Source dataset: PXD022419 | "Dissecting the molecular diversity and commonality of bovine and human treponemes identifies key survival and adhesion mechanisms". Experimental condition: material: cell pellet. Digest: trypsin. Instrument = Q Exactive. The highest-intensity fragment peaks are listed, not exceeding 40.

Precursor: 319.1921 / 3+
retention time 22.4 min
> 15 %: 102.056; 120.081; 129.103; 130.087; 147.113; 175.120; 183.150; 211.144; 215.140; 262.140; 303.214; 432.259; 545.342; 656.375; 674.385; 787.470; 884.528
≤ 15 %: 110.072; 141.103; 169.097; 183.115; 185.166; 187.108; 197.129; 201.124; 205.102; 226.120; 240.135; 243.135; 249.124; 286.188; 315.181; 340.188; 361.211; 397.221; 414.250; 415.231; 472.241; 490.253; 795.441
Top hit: APIEIEKR
Confidence in the match: 99%
Elemental formula: C42H74N12O13 | Theoretical neutral mass: 954.5498 Da | Precursor mass error: +4.8 ppm | Intensity explained: 59% | Cleavages seen: 7 of 7 | From protein: Cell division protein FtsA (ftsA, A0A0B7GTF3) | Measured neutral mass: 954.554 Da | Order not fixed by the main ion series: none
Fragment ions: y5 (674.385), int(PI-CO) (183.150), y4 (545.342), y2 (303.214), y1 (175.120), y6 (787.470), y5-H2O (656.375), y7 (884.528), y3 (432.259), imm. E (102.056), int(IE-CO) (215.140), int(PI) (211.144), int(PIE) (340.188), int(IE) (243.135), a2 (141.103), y2-NH3 (286.188), b2 (169.097), y3-NH3 (415.231), y3-H2O (414.250)